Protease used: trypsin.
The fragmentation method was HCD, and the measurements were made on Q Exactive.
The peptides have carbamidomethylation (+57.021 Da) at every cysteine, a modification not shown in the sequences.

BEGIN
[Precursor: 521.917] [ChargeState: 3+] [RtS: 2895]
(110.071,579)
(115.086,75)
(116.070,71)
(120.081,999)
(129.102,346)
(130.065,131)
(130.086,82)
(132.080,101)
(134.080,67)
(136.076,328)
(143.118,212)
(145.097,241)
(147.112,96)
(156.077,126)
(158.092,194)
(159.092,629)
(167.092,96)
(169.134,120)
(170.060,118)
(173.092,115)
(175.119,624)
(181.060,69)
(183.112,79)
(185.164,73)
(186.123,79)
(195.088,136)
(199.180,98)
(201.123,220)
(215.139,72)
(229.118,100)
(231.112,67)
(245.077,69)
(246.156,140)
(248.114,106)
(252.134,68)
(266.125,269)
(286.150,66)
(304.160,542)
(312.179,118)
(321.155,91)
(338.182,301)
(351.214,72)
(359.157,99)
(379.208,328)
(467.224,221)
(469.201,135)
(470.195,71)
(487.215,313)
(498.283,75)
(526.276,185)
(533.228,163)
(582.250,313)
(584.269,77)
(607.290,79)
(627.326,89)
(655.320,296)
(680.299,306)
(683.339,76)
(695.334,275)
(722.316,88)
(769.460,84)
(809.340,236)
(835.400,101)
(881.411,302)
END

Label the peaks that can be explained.
159.092: immonium W, 175.119: y1, 136.076: immonium Y, 487.215: b4, 582.250: y4, 881.411: y6, 338.182: y2, 695.334: y5, 467.224: y3, 158.092: y1-NH3, 469.201: b4-H2O, 359.157: b3, 321.155: y2-NH3, 584.269: b5, 683.339: b6

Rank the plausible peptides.
DDKQPVWLDEYR
How sure: 99%